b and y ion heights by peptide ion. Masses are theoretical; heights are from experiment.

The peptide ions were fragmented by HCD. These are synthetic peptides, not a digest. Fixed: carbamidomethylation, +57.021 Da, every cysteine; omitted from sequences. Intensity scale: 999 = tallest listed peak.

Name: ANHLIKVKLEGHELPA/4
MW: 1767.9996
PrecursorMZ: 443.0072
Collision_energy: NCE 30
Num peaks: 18
186.087 40 b2
187.108 999 y2
323.146 160 b3
388.742 20 b7 2+
436.230 130 b4
447.598 460 b12 3+
452.790 30 b8 2+
490.612 919 b13 3+
528.307 240 b14 3+
528.647 230 y14 3+
549.314 80 b5
573.853 20 b10 2+
602.364 20 b11 2+
670.893 340 b12 2+
677.409 10 b6
735.415 250 b13 2+
776.478 20 b7
792.467 20 y14 2+

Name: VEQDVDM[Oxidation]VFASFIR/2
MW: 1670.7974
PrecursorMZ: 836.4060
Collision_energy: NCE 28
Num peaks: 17
175.119 350 y1
229.118 669 b2
288.203 220 y2
357.177 330 b3
435.271 200 y3
472.204 709 b4
522.303 609 y4
571.272 190 b5
593.341 609 y5
686.299 120 b6
740.409 999 y6
833.335 170 b7
839.477 380 y7
986.513 160 y8
1101.540 599 y9
1200.608 120 y10
1315.635 170 y11

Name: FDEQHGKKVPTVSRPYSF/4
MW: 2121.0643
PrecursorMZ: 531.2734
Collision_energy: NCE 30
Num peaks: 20
166.086 833 y1
253.118 278 y2
263.103 222 b2
423.219 166 b11 3+
428.222 111 y7 2+
456.242 55 b12 3+
485.741 111 b8 2+
527.272 555 y9 2+
535.275 555 b9 2+
537.286 111 b14 3+
620.664 278 y16 3+
623.992 278 b16 3+
634.325 111 b11 2+
653.002 833 b17 3+
659.006 999 y17 3+
756.367 500 y6
855.436 222 y7
956.484 55 y8
1053.536 166 y9
1069.542 55 b9

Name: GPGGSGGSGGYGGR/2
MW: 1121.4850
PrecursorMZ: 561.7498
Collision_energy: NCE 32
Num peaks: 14
155.081 320 b2
212.103 220 b3
269.124 280 b4
289.162 120 y3
356.156 170 b5
452.225 70 y4
533.239 599 y13 2+
566.268 230 y6
653.300 240 y7
710.322 370 y8
767.343 929 y9
854.375 539 y10
911.397 320 y11
968.418 999 y12

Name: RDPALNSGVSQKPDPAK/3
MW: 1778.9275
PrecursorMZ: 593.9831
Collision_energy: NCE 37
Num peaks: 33
147.113 300 y1
218.150 170 y2
220.616 10 b4 2+
272.135 260 b2
277.158 30 b5 2+
315.203 999 y3
334.180 40 b6 2+
369.188 100 b3
377.696 50 b7 2+
406.206 20 b8 2+
430.230 50 y4
435.738 40 y8 2+
440.225 480 b4
499.257 20 b10 2+
527.282 450 y5
553.309 470 b5
655.377 120 y6
667.352 250 b6
675.860 20 b13 2+
733.373 150 b14 2+
754.384 60 b7
811.406 470 b8
812.420 150 y16 2+
817.418 20 b16 2+
870.468 270 y8
910.474 140 b9
969.536 70 y9
997.506 60 b10
1026.558 50 y10
1113.590 30 y11
1125.565 100 b11
1227.633 10 y12
1253.660 20 b12

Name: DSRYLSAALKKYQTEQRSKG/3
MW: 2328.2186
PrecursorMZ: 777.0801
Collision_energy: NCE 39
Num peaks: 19
203.066 130 b2
204.134 100 y2
291.166 60 y3
359.167 250 b3
447.267 100 y4
575.326 519 y5
612.820 120 y10 2+
635.315 130 b5
698.883 70 b12 2+
704.369 210 y6
793.384 460 b7
805.416 529 y7
864.421 929 b8
933.475 629 y8
977.505 420 b9
1096.538 999 y9
1105.600 340 b10
1224.633 310 y10
1233.695 70 b11

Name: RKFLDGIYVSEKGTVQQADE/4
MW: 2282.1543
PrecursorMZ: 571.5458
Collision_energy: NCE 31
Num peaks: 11
148.060 466 y1
263.087 266 y2
497.279 100 b8 2+
532.291 33 b14 3+
546.814 100 b9 2+
565.314 100 b15 3+
608.000 100 b16 3+
650.686 33 b17 3+
812.397 999 y15 2+
847.467 67 b15 2+
911.497 67 b16 2+